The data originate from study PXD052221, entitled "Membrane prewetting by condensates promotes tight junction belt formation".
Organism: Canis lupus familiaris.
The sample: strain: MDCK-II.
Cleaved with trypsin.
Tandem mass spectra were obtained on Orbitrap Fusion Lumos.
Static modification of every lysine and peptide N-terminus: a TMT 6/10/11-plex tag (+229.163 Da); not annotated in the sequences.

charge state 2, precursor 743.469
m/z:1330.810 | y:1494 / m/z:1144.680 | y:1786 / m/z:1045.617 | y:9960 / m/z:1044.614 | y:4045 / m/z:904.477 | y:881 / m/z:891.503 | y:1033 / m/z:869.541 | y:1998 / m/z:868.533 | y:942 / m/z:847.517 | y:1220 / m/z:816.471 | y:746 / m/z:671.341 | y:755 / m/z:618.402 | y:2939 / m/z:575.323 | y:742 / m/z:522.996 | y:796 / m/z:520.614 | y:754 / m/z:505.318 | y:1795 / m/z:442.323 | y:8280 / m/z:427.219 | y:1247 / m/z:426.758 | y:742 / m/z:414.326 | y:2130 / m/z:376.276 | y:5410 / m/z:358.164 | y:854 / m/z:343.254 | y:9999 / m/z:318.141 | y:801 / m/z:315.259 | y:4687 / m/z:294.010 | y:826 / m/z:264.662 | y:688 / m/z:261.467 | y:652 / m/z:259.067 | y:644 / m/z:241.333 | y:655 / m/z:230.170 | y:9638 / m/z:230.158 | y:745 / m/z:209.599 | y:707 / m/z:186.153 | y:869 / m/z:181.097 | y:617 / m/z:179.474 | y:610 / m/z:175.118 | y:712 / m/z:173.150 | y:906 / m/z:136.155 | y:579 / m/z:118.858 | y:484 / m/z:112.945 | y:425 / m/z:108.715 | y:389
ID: LVPTLDLEK
Confidence: 98%
Molecular formula: C63[13C]8H122N12[15N]2O19 | Matched intensity: 59% | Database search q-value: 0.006 | Protein: Ubiquitin-like modifier-activating enzyme ATG7 (ATG7, A0A8C0THW9) | Position in protein: 367-375 | Order taken from the database: P3-D6
Matched peaks: 230.17 is whole tag, 315.26 is a1, 343.25 is b1, 376.28 is y1, 414.33 is a2, 427.22 is internal PTLD, 442.32 is b2, 505.32 is y2, 618.40 is y3, 868.53 is b6, 1044.61 is y7